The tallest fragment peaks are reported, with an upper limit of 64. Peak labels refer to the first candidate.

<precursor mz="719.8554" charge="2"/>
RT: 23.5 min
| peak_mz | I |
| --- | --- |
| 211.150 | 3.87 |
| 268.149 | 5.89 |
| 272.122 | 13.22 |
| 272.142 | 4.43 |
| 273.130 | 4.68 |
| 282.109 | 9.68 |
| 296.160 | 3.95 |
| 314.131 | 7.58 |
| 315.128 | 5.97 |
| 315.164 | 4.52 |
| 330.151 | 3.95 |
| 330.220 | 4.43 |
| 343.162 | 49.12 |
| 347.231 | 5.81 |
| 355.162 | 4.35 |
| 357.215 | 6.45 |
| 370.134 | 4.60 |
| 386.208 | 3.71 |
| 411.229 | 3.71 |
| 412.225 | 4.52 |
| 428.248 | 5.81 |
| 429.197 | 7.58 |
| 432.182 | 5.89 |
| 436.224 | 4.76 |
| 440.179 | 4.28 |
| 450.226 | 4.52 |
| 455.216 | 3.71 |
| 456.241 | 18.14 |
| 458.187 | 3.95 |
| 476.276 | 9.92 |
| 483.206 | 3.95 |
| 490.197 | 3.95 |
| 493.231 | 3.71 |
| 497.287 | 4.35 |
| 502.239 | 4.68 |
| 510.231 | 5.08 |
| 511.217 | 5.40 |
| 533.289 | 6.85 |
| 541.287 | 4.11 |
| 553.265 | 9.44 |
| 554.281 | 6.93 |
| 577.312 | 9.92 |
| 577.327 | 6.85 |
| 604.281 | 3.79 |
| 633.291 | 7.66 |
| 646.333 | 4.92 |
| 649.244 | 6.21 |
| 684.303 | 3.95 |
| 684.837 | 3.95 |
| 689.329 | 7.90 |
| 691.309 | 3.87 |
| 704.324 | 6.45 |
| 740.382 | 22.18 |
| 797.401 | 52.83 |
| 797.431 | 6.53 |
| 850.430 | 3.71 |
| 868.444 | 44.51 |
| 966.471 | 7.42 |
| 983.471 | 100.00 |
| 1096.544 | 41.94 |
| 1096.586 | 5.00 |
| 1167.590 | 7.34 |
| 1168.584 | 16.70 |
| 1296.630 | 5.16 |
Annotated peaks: 983.471 is y(9) | 797.401 is y(7) | 343.162 is b(4) | 868.444 is y(8) | 1096.544 is y(10) | 740.382 is y(6) | 456.241 is b(5) | 272.122 is b(3) | 476.276 is y(4) | 577.312 is y(5) | 553.265 is b(6)-H2O | 429.197 is EAID internal | 1167.590 is y(11) | 347.231 is y(3) | 428.248 is a(5) | 1296.630 is y(12) | 315.164 is a(4) | 850.430 is y(8)-H2O
Putative peptide: AAEAIDAGYTETVK
Assignment confidence: 99%
Modifications: none; Monoisotopic mass: 1437.6987 Da; Precursor error: -1.7 ppm; Bonds covered: 10 of 13; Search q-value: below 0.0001; Protein match: PNPLA domain-containing protein (BruAb1_1082, Q57D59); Protein positions: 289-302; Species: Brucella abortus; Stretches of unproven order: T12-K14

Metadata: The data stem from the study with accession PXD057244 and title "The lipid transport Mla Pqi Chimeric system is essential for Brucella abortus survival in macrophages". Sample organism: Brucella abortus. The proteins had been digested by trypsin. Measured on timsTOF Pro.